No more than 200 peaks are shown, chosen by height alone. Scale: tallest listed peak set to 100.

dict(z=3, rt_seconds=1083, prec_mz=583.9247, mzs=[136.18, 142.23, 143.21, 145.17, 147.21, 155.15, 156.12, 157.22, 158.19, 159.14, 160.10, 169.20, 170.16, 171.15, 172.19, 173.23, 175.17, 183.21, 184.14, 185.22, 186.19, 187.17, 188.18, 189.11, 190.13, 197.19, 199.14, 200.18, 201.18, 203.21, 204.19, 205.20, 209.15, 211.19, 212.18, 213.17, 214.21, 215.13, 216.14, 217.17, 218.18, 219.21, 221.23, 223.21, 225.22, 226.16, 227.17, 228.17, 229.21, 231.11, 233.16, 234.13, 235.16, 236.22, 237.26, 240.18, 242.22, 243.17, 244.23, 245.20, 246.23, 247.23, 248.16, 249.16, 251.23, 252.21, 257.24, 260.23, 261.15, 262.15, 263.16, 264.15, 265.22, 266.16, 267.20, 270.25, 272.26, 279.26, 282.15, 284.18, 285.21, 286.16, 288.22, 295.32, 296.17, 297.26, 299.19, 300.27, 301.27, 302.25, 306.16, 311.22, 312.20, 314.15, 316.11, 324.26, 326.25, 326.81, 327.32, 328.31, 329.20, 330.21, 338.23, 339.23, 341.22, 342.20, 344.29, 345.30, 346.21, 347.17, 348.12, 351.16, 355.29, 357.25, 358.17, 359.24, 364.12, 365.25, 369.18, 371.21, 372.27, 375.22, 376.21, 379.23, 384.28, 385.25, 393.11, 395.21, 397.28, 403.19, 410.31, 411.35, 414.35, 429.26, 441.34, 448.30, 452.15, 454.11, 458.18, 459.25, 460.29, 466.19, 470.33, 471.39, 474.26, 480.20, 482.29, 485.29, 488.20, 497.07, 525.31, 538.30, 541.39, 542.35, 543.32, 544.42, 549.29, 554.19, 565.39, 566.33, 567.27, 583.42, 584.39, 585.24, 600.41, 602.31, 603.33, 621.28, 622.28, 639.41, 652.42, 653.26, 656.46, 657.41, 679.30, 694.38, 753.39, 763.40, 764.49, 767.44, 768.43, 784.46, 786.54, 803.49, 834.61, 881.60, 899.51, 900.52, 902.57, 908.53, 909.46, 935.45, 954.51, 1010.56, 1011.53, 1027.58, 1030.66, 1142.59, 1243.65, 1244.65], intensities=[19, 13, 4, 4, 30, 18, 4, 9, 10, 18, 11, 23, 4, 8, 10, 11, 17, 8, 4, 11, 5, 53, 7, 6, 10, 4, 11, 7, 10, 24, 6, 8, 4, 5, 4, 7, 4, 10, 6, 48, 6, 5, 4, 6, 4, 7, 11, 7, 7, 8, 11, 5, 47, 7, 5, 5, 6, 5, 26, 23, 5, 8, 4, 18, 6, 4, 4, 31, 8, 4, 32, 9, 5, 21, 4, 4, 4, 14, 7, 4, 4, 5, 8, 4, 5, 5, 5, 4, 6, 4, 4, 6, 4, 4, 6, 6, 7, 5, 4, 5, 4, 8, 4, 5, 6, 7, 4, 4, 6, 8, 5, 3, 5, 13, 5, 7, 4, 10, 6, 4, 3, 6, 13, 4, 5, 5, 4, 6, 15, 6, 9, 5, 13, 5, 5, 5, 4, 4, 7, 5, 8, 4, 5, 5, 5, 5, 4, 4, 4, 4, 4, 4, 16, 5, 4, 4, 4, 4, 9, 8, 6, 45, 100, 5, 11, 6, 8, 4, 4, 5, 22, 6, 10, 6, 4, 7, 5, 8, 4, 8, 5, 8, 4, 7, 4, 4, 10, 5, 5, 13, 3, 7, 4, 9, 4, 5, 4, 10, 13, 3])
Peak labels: y1 +K (147.21); y2 +I (260.23); y3 +H (397.28); y5 +GS (541.39); y6 +D (656.46); y7 +Q (784.46); y8 +D (899.51); y9 +Q (1027.58); y10 +D (1142.59); y11 +T (1243.65); y11 2+ (622.28); b2 +MM (263.16); b3 +I (376.21); y2-H2O (242.22); a2 (235.16); y5 isotope (542.35); y6 isotope (657.41); y8 isotope (900.52); y11 isotope (1244.65)
Suggested sequence: MMIMTDQDQDGSHIK
Certainty: 0.99
Alternative assignments: none found
PTMs: none | Formula: C70H116N20O26S3 | Monoisotopic mass: 1748.7532 Da | Cleavages seen: 12 of 14 | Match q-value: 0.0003 | From protein: DNA topoisomerase 2 (LOC724215, A0A7M7L0L6) | Protein's organism: Apis mellifera | Observed mass: 1748.752 Da | Order not fixed by the main ion series: G11-S12

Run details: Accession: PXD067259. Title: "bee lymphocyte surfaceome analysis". organism=Apis mellifera. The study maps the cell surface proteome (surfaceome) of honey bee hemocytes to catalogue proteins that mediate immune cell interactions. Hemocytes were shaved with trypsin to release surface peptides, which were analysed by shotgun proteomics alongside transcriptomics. Sample details: material: hemocytes; extract: cell-surface tryptic shaving peptides. Proteolytic enzyme: trypsin. The instrument was Orbitrap Exploris 240, and the fragmentation method was HCD. Expect fragment mass errors of up to 0.5 m/z.